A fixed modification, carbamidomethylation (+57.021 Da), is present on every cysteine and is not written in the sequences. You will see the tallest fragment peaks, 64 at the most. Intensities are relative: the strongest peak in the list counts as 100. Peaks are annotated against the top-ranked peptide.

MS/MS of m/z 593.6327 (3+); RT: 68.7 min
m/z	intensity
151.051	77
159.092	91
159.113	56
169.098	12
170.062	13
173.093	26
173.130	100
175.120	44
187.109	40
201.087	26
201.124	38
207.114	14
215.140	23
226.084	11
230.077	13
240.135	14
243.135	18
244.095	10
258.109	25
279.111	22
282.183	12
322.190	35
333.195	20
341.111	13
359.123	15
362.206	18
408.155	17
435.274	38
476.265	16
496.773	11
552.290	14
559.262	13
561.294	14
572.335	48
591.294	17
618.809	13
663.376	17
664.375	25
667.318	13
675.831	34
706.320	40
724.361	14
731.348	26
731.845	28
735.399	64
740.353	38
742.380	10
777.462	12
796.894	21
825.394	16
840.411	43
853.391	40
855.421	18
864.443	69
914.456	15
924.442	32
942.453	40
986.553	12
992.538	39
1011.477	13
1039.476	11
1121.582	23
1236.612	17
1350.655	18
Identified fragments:
m/z 175.120: y(1) +R
m/z 322.190: y(2) +F
m/z 435.274: y(3) +L
m/z 572.335: y(4) +H
m/z 735.399: y(5) +Y
m/z 864.443: y(6) +E
m/z 992.538: y(7) +K
m/z 496.773: y(7)(2+)
m/z 1121.582: y(8) +E
m/z 561.294: y(8)(2+)
m/z 1236.612: y(9) +D
m/z 618.809: y(9)(2+)
m/z 1350.655: y(10) +N
m/z 675.831: y(10)(2+)
m/z 740.353: y(11)(2+) +E
m/z 796.894: y(12)(2+) +L
m/z 840.411: y(13)(2+) +S
m/z 187.109: b(2) +VS
m/z 552.290: y(8)-H2O(2+)
m/z 667.318: y(10)-NH3(2+)
m/z 731.348: y(11)-H2O(2+)
m/z 731.845: y(11)-NH3(2+)
m/z 169.098: b(2)-H2O
m/z 282.183: b(3)-H2O
m/z 159.113: a(2)
m/z 173.130: SL-CO internal
m/z 201.124: SL internal
m/z 215.140: LE-CO internal
m/z 226.084: EN-H2O internal
m/z 230.077: ND internal
m/z 243.135: LE internal
m/z 244.095: EN internal
m/z 341.111: END-H2O internal
m/z 359.123: END internal
Assignment: VSLENDEKEYHLFR
Posterior probability: 0.99
Not ruled out: none close
Modifications: none
Molecular formula: C79H119N21O26
Precursor error: +7.2 ppm
Matched intensity: 58%
Bond coverage: 13 of 13
Species: Bombyx mori
Order taken from the database: none

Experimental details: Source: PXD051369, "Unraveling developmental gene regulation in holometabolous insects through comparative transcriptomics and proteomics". The sample comes from Bombyx mori. Recorded for this sample: material: whole animal; time: egg, freshly laid (white); stage: egg. Digestion: trypsin. Fragmentation was carried out by HCD, with Orbitrap Exploris 480 as the instrument.